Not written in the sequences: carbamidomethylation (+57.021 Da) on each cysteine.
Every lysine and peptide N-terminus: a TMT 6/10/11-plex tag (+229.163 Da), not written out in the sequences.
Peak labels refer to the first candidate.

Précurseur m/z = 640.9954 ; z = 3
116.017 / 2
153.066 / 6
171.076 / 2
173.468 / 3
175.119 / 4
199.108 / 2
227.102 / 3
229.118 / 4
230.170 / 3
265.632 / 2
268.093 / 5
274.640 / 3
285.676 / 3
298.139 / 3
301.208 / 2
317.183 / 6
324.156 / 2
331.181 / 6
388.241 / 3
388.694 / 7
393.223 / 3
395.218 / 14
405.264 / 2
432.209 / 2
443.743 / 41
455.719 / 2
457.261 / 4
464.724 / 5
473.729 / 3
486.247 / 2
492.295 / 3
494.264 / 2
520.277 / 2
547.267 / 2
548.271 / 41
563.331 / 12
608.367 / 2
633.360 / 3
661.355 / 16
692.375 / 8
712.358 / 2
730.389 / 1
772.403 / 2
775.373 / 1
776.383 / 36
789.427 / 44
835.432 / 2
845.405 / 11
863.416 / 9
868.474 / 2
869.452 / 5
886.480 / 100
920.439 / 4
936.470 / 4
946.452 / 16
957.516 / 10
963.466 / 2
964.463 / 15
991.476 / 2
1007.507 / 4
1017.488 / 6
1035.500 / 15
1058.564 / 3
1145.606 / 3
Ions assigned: y1 +R 175.12, y3 +FA 393.22, y4 +V 492.30, y5 +A 563.33, y6 +E 692.38, y7 +P 789.43, y7++ 395.22, y8 +P 886.48, y8++ 443.74, y9 +A 957.52, y10 +T 1058.56, y11 +S 1145.61, b1 +A 301.21, b2 +S 388.24, b3 +C 548.27, b4 +I 661.36, b5 +D 776.38, b6 +S 863.42, b7 +T 964.46, b8 +A 1035.50, y7-NH3 772.40, y8-H2O 868.47, y8-NH3 869.45, b6-H2O 845.41, b7-H2O 946.45, b8-H2O 1017.49, a3 520.28, a4 633.36, a7 936.47, a8 1007.51, int(PE-CO) 199.11, int(PE) 227.10, int(ID) 229.12, int(PEA) 298.14, int(PPE) 324.16, int(PPEAV) 494.26, whole tag 230.17
Candidates:
1. ASCIDSTAPPEAVFAR (confident, 99%)
Mods: only the fixed ones; Chemical formula: C80[13C]4H134N21[15N]O27S; Calculated monoisotopic mass: 1919.9614 Da; Bond coverage: 14 of 15; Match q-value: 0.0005; Protein match: rRNA 2'-O-methyltransferase fibrillarin (CHLRE_02g077300v5, A8IA86); Position in protein: 260-275; Protein's organism: Chlamydomonas reinhardtii; Observed mass: 1919.964 Da

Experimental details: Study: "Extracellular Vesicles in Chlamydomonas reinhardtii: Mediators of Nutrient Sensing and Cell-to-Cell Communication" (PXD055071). Sampled organism(s): Chlamydomonas reinhardtii. Sample details: material: extracellular vesicles from culture medium. Digestion enzyme: trypsin. Fragmentation: HCD; instrument: Orbitrap Fusion.